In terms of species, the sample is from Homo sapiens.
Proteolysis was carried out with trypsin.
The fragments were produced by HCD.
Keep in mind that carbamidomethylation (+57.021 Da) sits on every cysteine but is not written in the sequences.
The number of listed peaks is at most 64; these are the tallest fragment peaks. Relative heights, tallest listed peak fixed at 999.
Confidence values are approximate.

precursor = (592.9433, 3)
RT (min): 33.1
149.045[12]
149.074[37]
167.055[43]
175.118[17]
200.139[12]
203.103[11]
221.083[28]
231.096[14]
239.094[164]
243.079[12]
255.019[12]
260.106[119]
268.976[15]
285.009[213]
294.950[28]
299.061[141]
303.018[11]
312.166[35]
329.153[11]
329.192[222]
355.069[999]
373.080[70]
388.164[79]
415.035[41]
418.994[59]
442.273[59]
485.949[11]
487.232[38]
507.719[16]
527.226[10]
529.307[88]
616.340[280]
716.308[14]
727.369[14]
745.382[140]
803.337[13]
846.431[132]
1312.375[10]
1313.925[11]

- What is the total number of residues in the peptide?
  The peptide has 17 residues.

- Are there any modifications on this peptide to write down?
  Yes, modified as follows: deamidation on N7.

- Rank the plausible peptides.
  MQQVGGN[Deamidated]SQTESSLPGR - 95%

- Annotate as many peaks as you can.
  175.118 -> y1 | 243.079 -> b2-NH3 | 260.106 -> b2 | 312.166 -> y3-NH3 | 329.192 -> y3 | 388.164 -> b3 | 442.273 -> y4 | 487.232 -> b4 | 527.226 -> b5-NH3 | 529.307 -> y5 | 616.340 -> y6 | 716.308 -> b7 | 727.369 -> y7-H2O | 745.382 -> y7 | 803.337 -> b8 | 846.431 -> y8

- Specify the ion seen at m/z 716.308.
  The ion at m/z 716.308 is b7, corresponding to the first 7 residues (MQQVGGN), charge 1+.